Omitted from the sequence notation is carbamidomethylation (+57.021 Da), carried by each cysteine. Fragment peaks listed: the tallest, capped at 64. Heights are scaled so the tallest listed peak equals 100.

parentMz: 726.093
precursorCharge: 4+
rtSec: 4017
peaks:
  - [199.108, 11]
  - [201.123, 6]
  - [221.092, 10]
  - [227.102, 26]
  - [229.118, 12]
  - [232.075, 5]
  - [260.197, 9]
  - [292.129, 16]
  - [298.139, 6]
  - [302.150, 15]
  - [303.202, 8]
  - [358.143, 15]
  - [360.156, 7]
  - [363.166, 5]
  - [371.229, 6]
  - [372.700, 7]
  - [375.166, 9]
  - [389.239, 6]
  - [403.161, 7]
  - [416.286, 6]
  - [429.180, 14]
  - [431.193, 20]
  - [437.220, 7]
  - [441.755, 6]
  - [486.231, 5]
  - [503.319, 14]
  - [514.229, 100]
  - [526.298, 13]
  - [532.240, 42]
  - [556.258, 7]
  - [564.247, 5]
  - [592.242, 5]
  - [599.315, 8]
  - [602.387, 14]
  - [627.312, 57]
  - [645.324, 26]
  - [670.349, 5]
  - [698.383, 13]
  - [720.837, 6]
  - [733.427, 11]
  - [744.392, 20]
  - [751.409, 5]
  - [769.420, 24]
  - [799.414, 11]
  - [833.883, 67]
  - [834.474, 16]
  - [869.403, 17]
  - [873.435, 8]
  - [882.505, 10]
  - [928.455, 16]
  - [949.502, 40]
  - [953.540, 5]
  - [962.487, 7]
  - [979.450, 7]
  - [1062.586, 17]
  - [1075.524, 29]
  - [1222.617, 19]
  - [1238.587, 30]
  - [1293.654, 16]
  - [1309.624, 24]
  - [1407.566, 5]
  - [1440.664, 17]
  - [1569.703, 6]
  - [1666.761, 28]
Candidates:
- (+26)-AGFETLVEAGYAPEMAYFECLHELK (prob. 0.90)
Calculated monoisotopic mass: 2900.3401 Da
Bonds covered: 19 of 24
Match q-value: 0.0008
Protein: Ketol-acid reductoisomerase (NADP(+)) (ilvC, Q0KCU2)
Taxon: Cupriavidus necator
Measured neutral mass: 2900.343 Da
Stretches of unproven order: A1-F3, G10-Y11, C20-L21, L24-K25
Identified fragments: int PE-CO (199.11), int VE-CO (201.12), int GY (221.09), int PE (227.10), int VE (229.12), y2 (260.20), int AGY (292.13), int APE (298.14), b3 (302.15), int PEM (358.14), int AGYA (363.17), y3-H2O (371.23), y3 (389.24), int APEM (429.18), b4 (431.19), b5-H2O (514.23), y4 (526.30), b5 (532.24), y13^3 (556.26), int PEMAY (592.24), b6-H2O (627.31), b6 (645.32), y11^2 (720.84), b7 (744.39), y6 (799.41), y13^2 (833.88), y14^2 (869.40), b8 (873.44), y7 (928.46), y16^2 (979.45), y8 (1075.52), y9 (1238.59), y10 (1309.62), y11 (1440.66), y12 (1569.70), y13 (1666.76)

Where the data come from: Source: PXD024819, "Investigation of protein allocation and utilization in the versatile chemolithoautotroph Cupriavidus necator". In terms of species, the sample is from Cupriavidus necator H16. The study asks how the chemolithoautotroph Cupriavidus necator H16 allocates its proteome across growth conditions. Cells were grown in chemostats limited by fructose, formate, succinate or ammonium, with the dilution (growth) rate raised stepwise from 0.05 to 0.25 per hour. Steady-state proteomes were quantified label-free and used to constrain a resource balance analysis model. The sample: strain: H16 (DSM 428); genome: GCA_000009285.2; material: whole cells; setting: chemostat steady state; medium: minimal medium, ammonium limitation (fructose carbon source); dilution rate: 0.20 per hour. The protein sample was treated with trypsin for digestion. MS2 spectra: HCD, acquired on Q Exactive HF.